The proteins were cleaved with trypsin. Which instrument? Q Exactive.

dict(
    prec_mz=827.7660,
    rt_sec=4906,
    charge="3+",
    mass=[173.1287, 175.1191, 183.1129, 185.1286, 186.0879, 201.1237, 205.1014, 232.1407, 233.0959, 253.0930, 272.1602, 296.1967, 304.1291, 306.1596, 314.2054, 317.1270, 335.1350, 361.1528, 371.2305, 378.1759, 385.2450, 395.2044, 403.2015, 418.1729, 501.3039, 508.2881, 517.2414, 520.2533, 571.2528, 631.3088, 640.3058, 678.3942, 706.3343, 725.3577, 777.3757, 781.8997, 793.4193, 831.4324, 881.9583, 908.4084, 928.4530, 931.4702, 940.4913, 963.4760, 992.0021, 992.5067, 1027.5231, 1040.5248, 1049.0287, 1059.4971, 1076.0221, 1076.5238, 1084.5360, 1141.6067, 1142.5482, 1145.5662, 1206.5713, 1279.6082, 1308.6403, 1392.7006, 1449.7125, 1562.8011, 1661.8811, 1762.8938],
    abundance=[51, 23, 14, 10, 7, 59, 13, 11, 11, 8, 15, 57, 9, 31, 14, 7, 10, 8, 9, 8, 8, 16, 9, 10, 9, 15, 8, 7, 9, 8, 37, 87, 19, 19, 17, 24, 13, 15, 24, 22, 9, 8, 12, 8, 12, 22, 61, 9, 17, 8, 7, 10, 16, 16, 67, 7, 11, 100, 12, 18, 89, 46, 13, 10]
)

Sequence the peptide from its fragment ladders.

From precursor m/z 827.7660 and charge 3+, the neutral mass comes to 2480.276 Da.

Start at 19.018 (water plus a proton) and follow the y series from the C-terminus:
y1 175.1191: +156.1013 = R
y2 232.1407: +57.0216 = G
y3 395.2044: +163.0637 = Y
y4 508.2881: +113.0837 = L/I
y6 678.3942: +170.1061 = a gap, perhaps A + V, or G + L/I
y7 793.4193: +115.0251 = D
y8 940.4913: +147.0720 = F
y9 1027.5231: +87.0318 = S
y10 1142.5482: +115.0251 = D
y11 1279.6082: +137.0600 = H
y12 1392.7006: +113.0924 = L/I
y13 1449.7125: +57.0119 = G
y14 1562.8011: +113.0886 = L/I
y15 1661.8811: +99.0800 = V
How far from the last y ion to MH+? 819.40 = residues not identified by this step

We read the b series from the N-terminus, starting from a proton (1.007):
b2 201.1237: +200.1164 = a gap, perhaps L/I + S, or T + V
b3 314.2054: +113.0817 = L/I
b4 385.2450: +71.0396 = A

Between the cleavages of b 385.2450 and y 1661.8811, by the precursor mass: 435.16 = residues not identified by this step

The steps fix <200.1164>LA<435.16>VLGLHDSFD<170.1061>LYGR, where a mass stands for residues that they leave open. Any L could be I.

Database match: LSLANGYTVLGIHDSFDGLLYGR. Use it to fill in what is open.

LS weighs 200.116, for the gap of 200.1164.
NGYT weighs 435.175, for the gap of 435.16.
GL weighs 170.106, for the gap of 170.1061.
Peptide mass: 2480.270 Da (calculated).

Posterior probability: 99%
Assigned peaks: [(175.1191, "y1"), (232.1407, "y2"), (395.2044, "y3"), (508.2881, "y4"), (678.3942, "y6"), (793.4193, "y7"), (940.4913, "y8"), (1027.5231, "y9"), (1142.5482, "y10"), (1279.6082, "y11"), (640.3058, "y11^2+"), (1392.7006, "y12"), (1449.7125, "y13"), (725.3577, "y13^2+"), (1562.8011, "y14"), (781.8997, "y14^2+"), (1661.8811, "y15"), (831.4324, "y15^2+"), (1762.8938, "y16"), (881.9583, "y16^2+"), (992.0021, "y18^2+"), (1049.0287, "y19^2+"), (1084.5360, "y20^2+"), (201.1237, "b2"), (314.2054, "b3"), (385.2450, "b4"), (378.1759, "y3-NH3"), (631.3088, "y11-H2O^2+"), (1040.5248, "y19-NH3^2+"), (1076.0221, "y20-NH3^2+"), (183.1129, "b2-H2O"), (296.1967, "b3-H2O"), (1145.5662, "b22-NH3^2+"), (173.1287, "a2"), (185.1286, "LA internal"), (186.0879, "AN internal"), (253.0930, "HD internal"), (272.1602, "SLA internal"), (335.1350, "NGY internal"), (371.2305, "TVLG internal"), (992.5067, "y18^2+ M+1"), (1076.5238, "y20-NH3^2+ M+1")]